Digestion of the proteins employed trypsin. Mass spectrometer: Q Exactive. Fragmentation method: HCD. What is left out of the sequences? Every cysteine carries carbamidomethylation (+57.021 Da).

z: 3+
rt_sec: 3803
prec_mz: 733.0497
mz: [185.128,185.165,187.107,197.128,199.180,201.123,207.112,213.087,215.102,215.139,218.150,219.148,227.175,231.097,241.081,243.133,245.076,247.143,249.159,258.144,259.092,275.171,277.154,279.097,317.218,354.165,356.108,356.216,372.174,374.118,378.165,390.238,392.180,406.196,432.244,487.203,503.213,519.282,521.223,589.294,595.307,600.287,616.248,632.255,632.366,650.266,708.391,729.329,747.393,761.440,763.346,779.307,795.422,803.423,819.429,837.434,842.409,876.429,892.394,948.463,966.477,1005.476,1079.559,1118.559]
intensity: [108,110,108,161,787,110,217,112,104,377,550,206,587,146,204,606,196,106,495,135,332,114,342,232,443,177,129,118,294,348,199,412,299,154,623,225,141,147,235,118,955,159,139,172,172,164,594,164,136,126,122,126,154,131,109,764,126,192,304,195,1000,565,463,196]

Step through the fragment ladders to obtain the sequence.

From precursor m/z 733.0497 and charge 3+, the neutral mass comes to 2196.127 Da.

y series, C-terminal residue first, counted from water plus a proton (19.018):
y2 218.150: +199.132 = a gap consistent with A + K
y3 317.218: +99.068 = V
y4 432.244: +115.026 = D
y5 595.307: +163.063 = Y
y6 708.391: +113.084 = L/I
y7 837.434: +129.043 = E
y8 966.477: +129.043 = E
y9 1079.559: +113.082 = L/I
Between the last y ion and the whole peptide (MH+): 1117.58 = an unread stretch

b ladder, read from the N-terminal end, beginning with a proton (1.007):
b2 227.175: +226.168 = a mass that would fit L/I + L/I
b3 390.238: +163.063 = Y
b5 632.366: +242.128 = a gap consistent with E + L/I, or K + N
b6 747.393: +115.027 = D
b7 876.429: +129.036 = E
b8 1005.476: +129.047 = E
b9 1118.559: +113.083 = L/I

Combined: [226.168 Da]Y[242.128 Da]DEELLEELYDV[199.132 Da]. These steps give only the mass of each gap. Each L may be isoleucine.

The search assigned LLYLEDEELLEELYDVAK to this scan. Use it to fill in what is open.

Gap 226.168 -> LL (226.168)
Gap 242.128 -> LE (242.127)
Gap 199.132 -> AK (199.132)
Its calculated mass is 2196.109 Da, and the precursor gives 2196.127.

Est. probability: 0.90
Annotation: 187.107 (int(DV-CO)); 199.180 (a2); 201.123 (y2-NH3); 215.102 (int(DV)); 215.139 (int(LE-CO)); 218.150 (y2); 227.175 (b2); 231.097 (int(EE-CO)); 241.081 (int(EE-H2O)); 243.133 (int(LE)); 245.076 (int(ED)); 249.159 (int(LY-CO)); 259.092 (int(EE)); 277.154 (int(LY)); 279.097 (int(YD)); 317.218 (y3); 354.165 (int(EEL-H2O)); 356.108 (int(EDE-H2O)); 356.216 (int(ELL)); 372.174 (int(EEL)); 374.118 (int(EDE)); 378.165 (int(YDV)); 390.238 (b3); 392.180 (int(LYD)); 406.196 (int(YLE)); 432.244 (y4); 487.203 (int(LEDE)); 519.282 (int(LYLE)); 521.223 (int(YLED)); 595.307 (y5); 632.366 (b5); 708.391 (y6); 747.393 (b6); 819.429 (y7-H2O); 837.434 (y7); 876.429 (b7); 948.463 (y8-H2O); 966.477 (y8); 1005.476 (b8); 1079.559 (y9); 1118.559 (b9)